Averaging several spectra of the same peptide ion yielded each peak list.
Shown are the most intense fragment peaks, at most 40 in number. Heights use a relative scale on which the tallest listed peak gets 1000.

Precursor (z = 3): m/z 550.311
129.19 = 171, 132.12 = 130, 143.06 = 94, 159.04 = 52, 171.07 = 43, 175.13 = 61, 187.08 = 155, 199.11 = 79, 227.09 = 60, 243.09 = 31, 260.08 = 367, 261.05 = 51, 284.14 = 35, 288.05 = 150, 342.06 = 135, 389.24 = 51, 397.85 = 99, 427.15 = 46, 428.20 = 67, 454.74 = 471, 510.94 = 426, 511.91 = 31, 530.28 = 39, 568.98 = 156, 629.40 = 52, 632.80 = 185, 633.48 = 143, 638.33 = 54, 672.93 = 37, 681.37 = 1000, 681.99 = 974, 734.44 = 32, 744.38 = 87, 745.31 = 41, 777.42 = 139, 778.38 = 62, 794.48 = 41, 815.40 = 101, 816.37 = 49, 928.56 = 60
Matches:
  TWPEDLLPLRPVGR (99%)
Modified residues: none; Explained intensity: 51%
Fragment ions: 159.04 is Imm-W; 175.13 is y1; 260.08 is a2; 288.05 is b2; 397.85 is y7++; 454.74 is y8++ or y12+++; 510.94 is y9++; 629.40 is b5; 632.80 is y11++; 681.37 is y12++; 777.42 is y7-NH3; 778.38 is y7-NH3 isotope; 794.48 is y7

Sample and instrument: The biological source of the sample is Zea mays. Fragmentation type: HCD. Low-resolution MS/MS; allow 0.5 m/z on fragment masses.